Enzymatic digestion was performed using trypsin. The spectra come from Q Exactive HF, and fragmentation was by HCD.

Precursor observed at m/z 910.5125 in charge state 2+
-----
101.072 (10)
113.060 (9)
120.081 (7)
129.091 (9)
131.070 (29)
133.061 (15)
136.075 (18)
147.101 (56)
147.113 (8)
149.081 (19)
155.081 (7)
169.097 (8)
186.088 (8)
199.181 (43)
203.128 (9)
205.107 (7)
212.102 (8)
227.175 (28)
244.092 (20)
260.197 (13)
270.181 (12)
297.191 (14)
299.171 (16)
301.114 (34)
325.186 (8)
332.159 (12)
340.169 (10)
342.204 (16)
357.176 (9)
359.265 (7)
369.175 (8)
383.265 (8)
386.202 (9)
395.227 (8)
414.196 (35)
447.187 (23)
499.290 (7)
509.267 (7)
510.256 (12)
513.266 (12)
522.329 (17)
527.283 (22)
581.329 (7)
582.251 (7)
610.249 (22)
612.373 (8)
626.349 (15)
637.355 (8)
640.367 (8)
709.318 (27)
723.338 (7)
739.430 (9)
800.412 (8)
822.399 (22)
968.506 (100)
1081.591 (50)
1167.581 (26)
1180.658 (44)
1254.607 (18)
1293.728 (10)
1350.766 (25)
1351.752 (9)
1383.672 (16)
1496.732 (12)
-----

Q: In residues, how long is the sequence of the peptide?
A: The peptide is 16 residues long.

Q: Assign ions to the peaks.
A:
| m/z | ion |
|---|---|
| 147.113 | y1 |
| 260.197 | y2 |
| 359.265 | y3 |
| 522.329 | y4 |
| 637.355 | y5 |
| 800.412 | y6 |
| 968.506 | y8 |
| 1081.591 | y9 |
| 1180.658 | y10 |
| 1350.766 | y12 |
| 227.175 | b2 |
| 342.204 | b3 |
| 527.283 | b5 |
| 640.367 | b6 |
| 739.430 | b7 |
| 509.267 | b5-18 |
| 510.256 | b5-17 |
| 199.181 | a2 |
| 499.290 | a5 |
| 612.373 | a6 |
| 169.097 | PA internal |
| 186.088 | QG internal |
| 244.092 | DQ internal |
| 270.181 | GLV internal |
| 299.171 | QGL internal |
| 301.114 | DQG internal |
| 332.159 | PAY internal |
| 357.176 | LDQ internal |
| 383.265 | GLVL internal |
| 414.196 | LDQG internal |
| 447.187 | PAYD internal |
| 610.249 | PAYDY internal |
| 709.318 | PAYDYV internal |
| 101.072 | imm(Q) |
| 136.075 | imm(Y) |

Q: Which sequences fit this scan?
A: ILDQGLVLPAYDYVLK
Probability: 99%

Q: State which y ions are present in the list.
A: y1, y2, y3, y4, y5, y6, y8, y9, y10 and y12.

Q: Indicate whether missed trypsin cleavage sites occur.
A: Count: 0.

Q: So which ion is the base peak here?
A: That's y8 at m/z 968.506, in other words the last 8 residues (PAYDYVLK), charge 1+.